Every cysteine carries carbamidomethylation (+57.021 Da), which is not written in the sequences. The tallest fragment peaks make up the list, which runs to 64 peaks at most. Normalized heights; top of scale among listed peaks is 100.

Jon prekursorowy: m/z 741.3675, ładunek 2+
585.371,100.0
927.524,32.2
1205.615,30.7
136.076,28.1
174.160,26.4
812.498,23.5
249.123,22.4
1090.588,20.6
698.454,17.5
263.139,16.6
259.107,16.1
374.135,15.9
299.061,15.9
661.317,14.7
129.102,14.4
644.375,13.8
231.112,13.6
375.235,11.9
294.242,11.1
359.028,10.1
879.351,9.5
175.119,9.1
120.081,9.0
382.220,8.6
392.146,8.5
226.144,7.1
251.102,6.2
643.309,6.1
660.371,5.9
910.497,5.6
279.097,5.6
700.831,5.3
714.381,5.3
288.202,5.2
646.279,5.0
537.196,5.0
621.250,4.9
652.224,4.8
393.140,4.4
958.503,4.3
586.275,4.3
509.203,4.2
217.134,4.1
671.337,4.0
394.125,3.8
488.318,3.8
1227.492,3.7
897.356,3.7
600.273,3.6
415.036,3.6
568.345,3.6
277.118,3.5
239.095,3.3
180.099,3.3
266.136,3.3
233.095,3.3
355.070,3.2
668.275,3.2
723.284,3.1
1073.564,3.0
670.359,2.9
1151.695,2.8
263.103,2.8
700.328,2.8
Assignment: EFDYDNLPISLR
ID confidence: 99%
Mods: none
Monoisotopic mass: 1480.7198 Da
Mass error: +0.4 ppm
Share of listed intensity explained: 63%
Organism: Candida albicans
Precursor neutral mass: 1480.720 Da
Peptide ends: one end was not made by the enzyme
Order not shown by the fragments: E1-F2
Matched peaks: 175.119 y1 +R | 288.202 y2 +L | 375.235 y3 +S | 488.318 y4 +I | 585.371 y5 +P | 698.454 y6 +L | 812.498 y7 +N | 927.524 y8 +D | 1090.588 y9 +Y | 1205.615 y10 +D | 277.118 b2 +EF | 392.146 b3 +D | 897.356 b7 | 568.345 y5-NH3 | 910.497 y8-NH3 | 1073.564 y9-NH3 | 259.107 b2-H2O | 374.135 b3-H2O | 537.196 b4-H2O | 652.224 b5-H2O | 879.351 b7-H2O | 249.123 a2 | 251.102 int DY-CO | 263.103 int FD | 279.097 int DY | 393.140 int YDN | 394.125 int DYD | 120.081 F immonium | 136.076 Y immonium

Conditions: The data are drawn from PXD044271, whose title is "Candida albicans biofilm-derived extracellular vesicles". Species sampled: Candida albicans. Conditions of this sample: strain: SC5314; material: biofilm-derived extracellular vesicles; medium: RPMI 1640 with HEPES; time: 48 h biofilm growth. The digesting enzyme was trypsin. Data acquired on Q Exactive HF.